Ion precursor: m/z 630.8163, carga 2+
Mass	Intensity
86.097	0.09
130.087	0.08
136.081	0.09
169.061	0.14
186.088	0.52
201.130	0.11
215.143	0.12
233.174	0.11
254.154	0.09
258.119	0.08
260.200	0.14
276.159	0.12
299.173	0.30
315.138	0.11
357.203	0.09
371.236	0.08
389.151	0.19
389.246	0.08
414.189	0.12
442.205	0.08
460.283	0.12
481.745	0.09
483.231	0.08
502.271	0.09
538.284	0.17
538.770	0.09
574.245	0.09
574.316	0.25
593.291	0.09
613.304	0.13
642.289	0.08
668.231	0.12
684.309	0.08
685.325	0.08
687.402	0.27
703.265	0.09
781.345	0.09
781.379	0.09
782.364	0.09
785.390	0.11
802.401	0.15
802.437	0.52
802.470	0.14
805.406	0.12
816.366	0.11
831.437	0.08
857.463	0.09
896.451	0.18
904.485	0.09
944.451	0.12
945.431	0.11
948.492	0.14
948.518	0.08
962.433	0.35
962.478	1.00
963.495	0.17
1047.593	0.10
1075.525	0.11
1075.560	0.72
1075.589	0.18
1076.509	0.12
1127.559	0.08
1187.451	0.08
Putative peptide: GQLC(cam)DLNAELK (prob. 0.99)
Modified residues: carbamidomethylation on C4 | Formula: C52H89N15O19S | Theoretical neutral mass: 1259.6180 Da | Cleavages seen: 8 of 10 | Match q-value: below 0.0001 | Source protein: Kinesin-like protein KIFC1 (KIFC1, Q9BW19) | Location: 141-151 | Organism: Homo sapiens | Neutral mass: 1259.618 Da | Residues the ladder does not order: G1-Q2, L10-K11
Labelled peaks: 86.097 is immonium L/I; 130.087 is y1-17; 169.061 is b2-17; 186.088 is b2; 260.200 is y2; 299.173 is b3; 371.236 is y3-18; 389.246 is y3; 460.283 is y4; 481.745 is y8(2+); 538.284 is y9(2+); 574.245 is b5; 574.316 is y5; 687.402 is y6; 802.437 is y7; 944.451 is y8-18; 945.431 is y8-17; 962.478 is y8; 1075.560 is y9

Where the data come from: The sample was sourced from Homo sapiens. Recorded for this sample: strain: 585A1 induced pluripotent stem cell line; material: cells. Proteolytic enzyme: trypsin. Measured on TripleTOF 5600.